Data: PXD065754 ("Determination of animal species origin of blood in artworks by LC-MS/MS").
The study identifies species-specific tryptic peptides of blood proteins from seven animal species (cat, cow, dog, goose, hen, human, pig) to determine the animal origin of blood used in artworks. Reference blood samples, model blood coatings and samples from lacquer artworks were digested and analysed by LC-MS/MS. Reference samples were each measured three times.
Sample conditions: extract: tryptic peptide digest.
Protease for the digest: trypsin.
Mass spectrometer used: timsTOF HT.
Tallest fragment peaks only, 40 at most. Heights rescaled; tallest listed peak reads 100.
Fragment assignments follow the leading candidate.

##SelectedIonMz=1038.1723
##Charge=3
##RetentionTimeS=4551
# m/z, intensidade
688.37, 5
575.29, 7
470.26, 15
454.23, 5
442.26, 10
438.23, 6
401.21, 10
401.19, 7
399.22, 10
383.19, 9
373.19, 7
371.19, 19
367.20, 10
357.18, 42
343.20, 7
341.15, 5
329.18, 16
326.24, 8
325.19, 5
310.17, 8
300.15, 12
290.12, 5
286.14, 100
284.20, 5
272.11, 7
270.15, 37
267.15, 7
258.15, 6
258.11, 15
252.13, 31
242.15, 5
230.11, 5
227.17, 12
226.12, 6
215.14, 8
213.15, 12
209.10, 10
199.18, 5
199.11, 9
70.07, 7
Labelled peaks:
310.17,y2 +YK
575.29,y4 +H(cam)A
688.37,y5 +L
286.14,b3 +VAD
357.18,b4 +A
470.26,b5 +L
258.15,a3
329.18,a4
442.26,a5
242.15,AVA internal
258.11,ADA internal
300.15,DAL internal
371.19,ADAL internal
401.19,PTAM internal
70.07,imm P
Likeliest peptide: VADALTQAVAHMDDLPTAMSALSDLH(cam)AYK
Confidence in the match: very low, 15%
Other contenders: VADALTQAVAHMDDLPTAMSALSDLHAYK(cam) - very low, 15%